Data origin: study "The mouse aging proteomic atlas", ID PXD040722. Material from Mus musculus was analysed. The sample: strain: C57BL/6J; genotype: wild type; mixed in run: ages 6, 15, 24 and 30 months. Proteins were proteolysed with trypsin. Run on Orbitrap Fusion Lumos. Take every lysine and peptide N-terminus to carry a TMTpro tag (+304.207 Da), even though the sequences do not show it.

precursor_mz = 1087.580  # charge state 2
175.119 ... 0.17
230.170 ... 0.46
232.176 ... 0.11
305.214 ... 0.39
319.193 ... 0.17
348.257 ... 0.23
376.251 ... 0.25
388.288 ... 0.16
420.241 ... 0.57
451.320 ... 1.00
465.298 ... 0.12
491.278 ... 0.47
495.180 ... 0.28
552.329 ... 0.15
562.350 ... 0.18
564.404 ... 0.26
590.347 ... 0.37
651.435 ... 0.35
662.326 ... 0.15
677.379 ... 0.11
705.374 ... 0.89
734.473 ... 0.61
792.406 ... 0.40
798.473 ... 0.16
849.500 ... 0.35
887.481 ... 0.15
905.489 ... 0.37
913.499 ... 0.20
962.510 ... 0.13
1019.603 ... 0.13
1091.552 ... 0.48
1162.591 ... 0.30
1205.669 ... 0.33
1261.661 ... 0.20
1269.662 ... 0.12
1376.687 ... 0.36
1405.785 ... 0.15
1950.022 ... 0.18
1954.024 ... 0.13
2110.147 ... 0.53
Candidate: DAVDSLGEAVDM[+15.9949]SIK (confident)
Modified residues: oxidation on M12
Formula: C80[13C]14H158N18[15N]4O33S
Theoretical neutral mass: 2173.1433 Da
Cleavages seen: 14 of 14
Protein match: BLOC-1-related complex subunit 6 (Borcs6, Q9D6W8)
Position in protein: 305-319
Species: Mus musculus
Peaks accounted for:
175.119 ... 0.17 unassigned
230.170 ... 0.46 unassigned
232.176 ... 0.11 unassigned
305.214 ... 0.39 whole tag
319.193 ... 0.17 unassigned
348.257 ... 0.23 unassigned
376.251 ... 0.25 unassigned
388.288 ... 0.16 unassigned
420.241 ... 0.57 b1
451.320 ... 1.00 y1
465.298 ... 0.12 unassigned
491.278 ... 0.47 b2
495.180 ... 0.28 unassigned
552.329 ... 0.15 unassigned
562.350 ... 0.18 a3
564.404 ... 0.26 y2
590.347 ... 0.37 b3
651.435 ... 0.35 y3
662.326 ... 0.15 unassigned
677.379 ... 0.11 a4
705.374 ... 0.89 b4
734.473 ... 0.61 y4-CH4SO
792.406 ... 0.40 b5
798.473 ... 0.16 y4
849.500 ... 0.35 y5-CH4SO
887.481 ... 0.15 b6-H2O
905.489 ... 0.37 b6
913.499 ... 0.20 y5
962.510 ... 0.13 b7
1019.603 ... 0.13 y7-CH4SO
1091.552 ... 0.48 b8
1162.591 ... 0.30 b9
1205.669 ... 0.33 y9-CH4SO
1261.661 ... 0.20 b10
1269.662 ... 0.12 y9
1376.687 ... 0.36 b11
1405.785 ... 0.15 y11-CH4SO
1950.022 ... 0.18 unassigned
1954.024 ... 0.13 unassigned
2110.147 ... 0.53 unassigned